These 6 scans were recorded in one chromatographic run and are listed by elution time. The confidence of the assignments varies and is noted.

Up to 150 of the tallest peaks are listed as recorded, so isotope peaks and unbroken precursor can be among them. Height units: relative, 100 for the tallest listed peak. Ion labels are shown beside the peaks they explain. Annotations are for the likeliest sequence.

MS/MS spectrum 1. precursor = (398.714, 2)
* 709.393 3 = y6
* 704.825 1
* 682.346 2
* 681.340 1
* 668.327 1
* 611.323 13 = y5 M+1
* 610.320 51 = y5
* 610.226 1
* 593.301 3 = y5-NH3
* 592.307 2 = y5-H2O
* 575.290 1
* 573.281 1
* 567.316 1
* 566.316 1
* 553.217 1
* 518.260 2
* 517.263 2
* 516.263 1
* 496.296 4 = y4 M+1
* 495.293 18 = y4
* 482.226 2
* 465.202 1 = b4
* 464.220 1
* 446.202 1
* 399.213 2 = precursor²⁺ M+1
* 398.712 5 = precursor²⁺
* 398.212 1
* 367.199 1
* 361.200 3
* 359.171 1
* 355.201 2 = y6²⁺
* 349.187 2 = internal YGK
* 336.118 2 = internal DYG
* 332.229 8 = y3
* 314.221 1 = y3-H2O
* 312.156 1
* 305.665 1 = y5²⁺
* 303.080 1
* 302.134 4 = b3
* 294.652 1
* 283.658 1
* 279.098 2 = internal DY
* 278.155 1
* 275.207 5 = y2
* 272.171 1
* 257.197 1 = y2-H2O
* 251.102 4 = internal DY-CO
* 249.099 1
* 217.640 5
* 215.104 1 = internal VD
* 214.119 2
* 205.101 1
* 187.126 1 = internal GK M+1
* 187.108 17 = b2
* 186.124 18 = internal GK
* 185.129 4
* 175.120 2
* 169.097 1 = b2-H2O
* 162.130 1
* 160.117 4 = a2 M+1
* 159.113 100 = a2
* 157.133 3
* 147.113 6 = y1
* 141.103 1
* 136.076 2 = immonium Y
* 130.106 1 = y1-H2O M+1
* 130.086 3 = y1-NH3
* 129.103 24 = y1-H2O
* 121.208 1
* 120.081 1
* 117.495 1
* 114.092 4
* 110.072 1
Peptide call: SVDYGKK
Confidence: 0.99
Calculated mass: 795.4127 Da | Bond coverage: 6 of 6 | Order not shown by the fragments: none

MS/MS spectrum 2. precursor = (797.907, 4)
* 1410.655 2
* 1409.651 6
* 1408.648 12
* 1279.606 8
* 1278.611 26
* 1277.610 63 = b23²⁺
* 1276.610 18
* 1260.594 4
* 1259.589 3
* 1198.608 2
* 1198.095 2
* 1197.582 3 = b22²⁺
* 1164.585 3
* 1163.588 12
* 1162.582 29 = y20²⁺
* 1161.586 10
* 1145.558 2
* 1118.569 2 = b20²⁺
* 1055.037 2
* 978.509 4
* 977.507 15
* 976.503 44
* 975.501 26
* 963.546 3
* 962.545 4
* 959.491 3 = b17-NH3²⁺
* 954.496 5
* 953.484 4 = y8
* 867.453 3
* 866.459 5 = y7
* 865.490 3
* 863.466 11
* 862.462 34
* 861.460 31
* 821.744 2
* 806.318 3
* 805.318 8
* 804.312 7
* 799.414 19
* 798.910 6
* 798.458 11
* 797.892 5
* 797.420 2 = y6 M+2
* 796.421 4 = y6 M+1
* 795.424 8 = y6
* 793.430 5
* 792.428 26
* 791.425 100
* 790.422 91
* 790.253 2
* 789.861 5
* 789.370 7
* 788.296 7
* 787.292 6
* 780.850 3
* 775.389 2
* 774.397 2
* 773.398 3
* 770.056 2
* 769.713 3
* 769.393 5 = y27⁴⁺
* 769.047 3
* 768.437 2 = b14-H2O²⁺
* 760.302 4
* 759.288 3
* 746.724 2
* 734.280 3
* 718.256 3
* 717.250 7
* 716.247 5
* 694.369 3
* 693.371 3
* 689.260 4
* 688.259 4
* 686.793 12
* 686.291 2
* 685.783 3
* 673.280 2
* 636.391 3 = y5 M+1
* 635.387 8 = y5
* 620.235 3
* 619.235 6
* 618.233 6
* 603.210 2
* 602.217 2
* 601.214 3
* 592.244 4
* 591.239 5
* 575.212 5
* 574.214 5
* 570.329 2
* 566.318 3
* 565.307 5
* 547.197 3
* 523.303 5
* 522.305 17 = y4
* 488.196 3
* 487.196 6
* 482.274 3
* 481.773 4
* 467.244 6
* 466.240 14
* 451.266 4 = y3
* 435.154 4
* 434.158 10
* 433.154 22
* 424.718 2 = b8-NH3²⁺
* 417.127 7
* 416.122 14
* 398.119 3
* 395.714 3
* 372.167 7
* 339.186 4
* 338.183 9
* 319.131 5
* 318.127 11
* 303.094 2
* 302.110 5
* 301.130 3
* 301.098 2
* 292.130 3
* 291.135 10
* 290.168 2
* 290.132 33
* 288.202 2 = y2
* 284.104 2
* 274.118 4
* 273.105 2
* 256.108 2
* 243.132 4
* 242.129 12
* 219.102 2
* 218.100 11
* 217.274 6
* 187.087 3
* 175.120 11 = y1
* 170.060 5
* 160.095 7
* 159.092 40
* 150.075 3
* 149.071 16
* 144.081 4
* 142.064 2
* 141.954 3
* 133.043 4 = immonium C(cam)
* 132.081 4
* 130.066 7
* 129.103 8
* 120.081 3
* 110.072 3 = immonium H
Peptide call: NSKPVHTTILN(deam)PHIHLMGDESAC(cam)IAYIR
Confidence: 0.65
Runners-up: N(deam)SKPVHTTILNPHIHLMGDESAC(cam)IAYIR, probability 0.10; something unlisted, probability 0.25
Same sequence; the site is what is uncertain.

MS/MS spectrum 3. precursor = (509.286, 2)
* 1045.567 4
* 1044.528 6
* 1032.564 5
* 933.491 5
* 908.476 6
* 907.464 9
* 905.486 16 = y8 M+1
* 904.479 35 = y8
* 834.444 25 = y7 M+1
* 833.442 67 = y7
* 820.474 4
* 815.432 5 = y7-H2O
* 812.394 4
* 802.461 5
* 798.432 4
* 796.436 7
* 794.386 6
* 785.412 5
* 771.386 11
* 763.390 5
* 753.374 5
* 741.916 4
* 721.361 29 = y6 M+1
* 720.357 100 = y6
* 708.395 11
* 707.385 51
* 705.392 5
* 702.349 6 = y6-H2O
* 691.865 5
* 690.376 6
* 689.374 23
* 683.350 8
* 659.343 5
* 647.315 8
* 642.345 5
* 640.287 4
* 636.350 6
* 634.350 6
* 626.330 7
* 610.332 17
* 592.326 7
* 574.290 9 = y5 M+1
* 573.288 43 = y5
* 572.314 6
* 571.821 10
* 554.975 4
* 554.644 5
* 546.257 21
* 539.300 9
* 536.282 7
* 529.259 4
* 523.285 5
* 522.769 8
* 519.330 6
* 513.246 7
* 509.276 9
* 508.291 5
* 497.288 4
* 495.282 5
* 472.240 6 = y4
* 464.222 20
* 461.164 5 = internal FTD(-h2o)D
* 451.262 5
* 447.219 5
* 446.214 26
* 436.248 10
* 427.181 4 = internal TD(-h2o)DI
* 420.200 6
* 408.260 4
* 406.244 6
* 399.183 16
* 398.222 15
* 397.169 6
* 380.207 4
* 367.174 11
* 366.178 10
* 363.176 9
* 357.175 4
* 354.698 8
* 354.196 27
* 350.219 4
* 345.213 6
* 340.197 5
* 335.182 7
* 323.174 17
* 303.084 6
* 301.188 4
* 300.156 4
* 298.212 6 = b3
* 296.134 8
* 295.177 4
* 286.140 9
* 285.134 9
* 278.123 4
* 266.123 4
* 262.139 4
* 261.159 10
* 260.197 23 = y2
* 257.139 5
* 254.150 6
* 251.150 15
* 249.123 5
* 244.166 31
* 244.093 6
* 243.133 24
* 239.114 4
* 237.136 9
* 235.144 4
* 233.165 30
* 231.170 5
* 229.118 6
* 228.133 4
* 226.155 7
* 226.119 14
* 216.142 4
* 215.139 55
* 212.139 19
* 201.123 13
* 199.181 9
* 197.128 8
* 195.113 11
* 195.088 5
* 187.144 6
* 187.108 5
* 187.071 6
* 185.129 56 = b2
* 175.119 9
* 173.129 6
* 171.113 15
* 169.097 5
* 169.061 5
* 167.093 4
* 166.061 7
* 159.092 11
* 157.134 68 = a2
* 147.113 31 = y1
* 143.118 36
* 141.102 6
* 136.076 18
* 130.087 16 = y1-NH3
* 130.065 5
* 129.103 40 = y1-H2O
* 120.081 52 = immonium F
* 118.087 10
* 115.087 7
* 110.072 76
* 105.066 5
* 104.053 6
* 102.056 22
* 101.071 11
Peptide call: LAIFTD(-h2o)DIK
Confidence: 0.45
Runners-up: LAIFTDD(-h2o)IK, probability 0.40; something unlisted, probability 0.15
Same sequence; the site is what is uncertain.
From protein: Syntaxin-1B (STX1B, P61266) | Species: Homo sapiens

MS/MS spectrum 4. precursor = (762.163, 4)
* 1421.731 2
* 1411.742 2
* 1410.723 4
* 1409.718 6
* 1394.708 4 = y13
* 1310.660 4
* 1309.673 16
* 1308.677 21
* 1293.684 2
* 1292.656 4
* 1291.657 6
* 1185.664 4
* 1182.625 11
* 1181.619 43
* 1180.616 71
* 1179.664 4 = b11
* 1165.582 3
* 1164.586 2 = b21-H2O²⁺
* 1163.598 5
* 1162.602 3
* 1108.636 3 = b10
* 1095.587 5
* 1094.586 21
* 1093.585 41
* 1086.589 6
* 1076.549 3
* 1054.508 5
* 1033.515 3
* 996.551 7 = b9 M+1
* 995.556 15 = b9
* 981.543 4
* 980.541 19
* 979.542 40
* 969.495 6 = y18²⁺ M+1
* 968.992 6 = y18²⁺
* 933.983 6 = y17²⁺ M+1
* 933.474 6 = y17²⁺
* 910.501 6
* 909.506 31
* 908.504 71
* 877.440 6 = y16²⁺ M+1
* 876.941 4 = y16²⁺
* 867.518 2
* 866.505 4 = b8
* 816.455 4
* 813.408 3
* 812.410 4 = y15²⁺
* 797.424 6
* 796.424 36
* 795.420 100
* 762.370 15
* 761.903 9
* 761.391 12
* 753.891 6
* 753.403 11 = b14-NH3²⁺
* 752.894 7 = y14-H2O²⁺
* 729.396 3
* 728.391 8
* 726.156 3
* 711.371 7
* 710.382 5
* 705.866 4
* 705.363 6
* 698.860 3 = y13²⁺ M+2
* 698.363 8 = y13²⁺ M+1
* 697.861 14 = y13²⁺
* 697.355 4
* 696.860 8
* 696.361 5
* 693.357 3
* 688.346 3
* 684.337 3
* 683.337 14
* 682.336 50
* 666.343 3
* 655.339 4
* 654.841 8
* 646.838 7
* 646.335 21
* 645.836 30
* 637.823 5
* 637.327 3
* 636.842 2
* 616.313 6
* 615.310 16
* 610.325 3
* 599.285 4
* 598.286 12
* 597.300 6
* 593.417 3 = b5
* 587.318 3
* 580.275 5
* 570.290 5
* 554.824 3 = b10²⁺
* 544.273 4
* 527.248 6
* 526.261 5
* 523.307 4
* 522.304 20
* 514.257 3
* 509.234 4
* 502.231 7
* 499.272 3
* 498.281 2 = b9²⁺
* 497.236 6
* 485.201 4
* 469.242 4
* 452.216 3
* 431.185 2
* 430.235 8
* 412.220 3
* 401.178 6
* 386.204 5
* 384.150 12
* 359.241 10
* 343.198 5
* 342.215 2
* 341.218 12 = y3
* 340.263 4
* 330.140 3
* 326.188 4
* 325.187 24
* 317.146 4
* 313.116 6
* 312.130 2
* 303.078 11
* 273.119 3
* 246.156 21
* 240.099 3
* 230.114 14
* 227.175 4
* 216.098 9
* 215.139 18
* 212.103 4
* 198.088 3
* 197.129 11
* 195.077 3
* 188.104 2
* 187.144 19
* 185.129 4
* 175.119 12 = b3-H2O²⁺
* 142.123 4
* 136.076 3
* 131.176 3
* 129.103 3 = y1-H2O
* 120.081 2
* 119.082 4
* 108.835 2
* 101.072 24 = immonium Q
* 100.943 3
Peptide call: RPLLLSADELALETQPPEKEDASSLPPK via the M+1 peak
Confidence: 0.75
Runners-up: something unlisted, probability 0.25

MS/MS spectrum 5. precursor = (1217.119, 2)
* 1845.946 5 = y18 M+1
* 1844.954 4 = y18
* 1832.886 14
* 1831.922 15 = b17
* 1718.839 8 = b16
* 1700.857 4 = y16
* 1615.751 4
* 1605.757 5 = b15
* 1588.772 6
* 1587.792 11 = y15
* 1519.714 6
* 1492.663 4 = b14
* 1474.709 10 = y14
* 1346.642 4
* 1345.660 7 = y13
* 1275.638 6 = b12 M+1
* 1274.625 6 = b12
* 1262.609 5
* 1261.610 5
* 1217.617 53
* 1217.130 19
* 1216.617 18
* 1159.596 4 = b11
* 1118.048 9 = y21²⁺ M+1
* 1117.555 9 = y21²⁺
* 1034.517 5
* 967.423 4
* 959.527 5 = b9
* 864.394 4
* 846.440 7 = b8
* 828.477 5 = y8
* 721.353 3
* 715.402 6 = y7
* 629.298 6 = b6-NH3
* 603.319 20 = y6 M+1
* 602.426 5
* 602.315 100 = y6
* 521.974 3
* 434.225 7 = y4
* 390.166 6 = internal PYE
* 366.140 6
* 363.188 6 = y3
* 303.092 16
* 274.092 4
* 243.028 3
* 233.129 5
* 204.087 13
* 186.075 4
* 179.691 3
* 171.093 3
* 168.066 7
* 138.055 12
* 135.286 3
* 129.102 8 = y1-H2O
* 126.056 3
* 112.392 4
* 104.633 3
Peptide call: AKPYEGSILEADCDILIPAASEK
Confidence: 0.99
Calculated mass: 2432.2145 Da | Bond coverage: 14 of 22 | From protein: Glutamate dehydrogenase 1, mitochondrial (GLUD1, P00367) | Species: Homo sapiens | Order not shown by the fragments: A1-K2, P3-E5, G6-S7, C13-D14, P18-A19, S21-K23

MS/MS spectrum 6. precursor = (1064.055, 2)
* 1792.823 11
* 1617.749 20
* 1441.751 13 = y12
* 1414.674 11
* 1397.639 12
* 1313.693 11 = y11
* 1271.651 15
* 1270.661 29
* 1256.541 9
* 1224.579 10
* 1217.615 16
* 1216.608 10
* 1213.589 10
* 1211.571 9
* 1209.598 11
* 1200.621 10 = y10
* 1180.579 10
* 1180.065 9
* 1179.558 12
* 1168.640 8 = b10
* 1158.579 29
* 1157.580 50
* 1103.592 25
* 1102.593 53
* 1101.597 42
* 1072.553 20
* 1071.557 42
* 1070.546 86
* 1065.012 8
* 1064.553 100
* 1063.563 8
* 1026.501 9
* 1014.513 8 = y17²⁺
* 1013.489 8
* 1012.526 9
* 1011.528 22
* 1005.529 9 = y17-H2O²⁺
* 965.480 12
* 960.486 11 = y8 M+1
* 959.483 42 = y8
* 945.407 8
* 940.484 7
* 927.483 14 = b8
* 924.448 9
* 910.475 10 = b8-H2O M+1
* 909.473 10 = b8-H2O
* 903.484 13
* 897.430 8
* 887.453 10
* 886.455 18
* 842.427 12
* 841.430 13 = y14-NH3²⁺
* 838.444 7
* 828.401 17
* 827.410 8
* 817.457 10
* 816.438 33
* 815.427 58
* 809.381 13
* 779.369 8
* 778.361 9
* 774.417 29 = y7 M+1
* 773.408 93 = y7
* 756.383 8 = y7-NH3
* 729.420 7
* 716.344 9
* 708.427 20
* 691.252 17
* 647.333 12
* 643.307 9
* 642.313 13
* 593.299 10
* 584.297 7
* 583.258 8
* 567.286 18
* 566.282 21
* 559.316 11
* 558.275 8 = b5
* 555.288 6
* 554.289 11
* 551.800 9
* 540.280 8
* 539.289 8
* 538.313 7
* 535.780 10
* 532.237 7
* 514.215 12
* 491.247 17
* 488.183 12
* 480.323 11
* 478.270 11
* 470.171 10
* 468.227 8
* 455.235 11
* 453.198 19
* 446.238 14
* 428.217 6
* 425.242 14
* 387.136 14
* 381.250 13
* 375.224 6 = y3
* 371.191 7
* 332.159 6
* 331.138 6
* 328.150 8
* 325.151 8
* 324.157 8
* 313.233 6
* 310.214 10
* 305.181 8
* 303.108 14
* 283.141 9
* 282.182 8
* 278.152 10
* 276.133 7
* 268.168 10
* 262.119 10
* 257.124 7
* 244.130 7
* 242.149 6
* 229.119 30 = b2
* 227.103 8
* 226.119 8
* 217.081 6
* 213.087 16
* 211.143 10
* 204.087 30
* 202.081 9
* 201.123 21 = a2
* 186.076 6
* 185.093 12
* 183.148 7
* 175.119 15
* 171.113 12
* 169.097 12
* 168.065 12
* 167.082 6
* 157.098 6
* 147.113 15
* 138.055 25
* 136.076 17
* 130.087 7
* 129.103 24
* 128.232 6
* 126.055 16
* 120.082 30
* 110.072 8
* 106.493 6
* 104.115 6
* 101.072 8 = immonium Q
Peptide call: VELSEQQLQLWPSDVDKL
Confidence: 0.80
Runners-up: something unlisted, probability 0.20

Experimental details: Sample organism: Homo sapiens. Digestion enzyme: trypsin. Fragmentation was carried out by HCD, with Q Exactive HF as the instrument.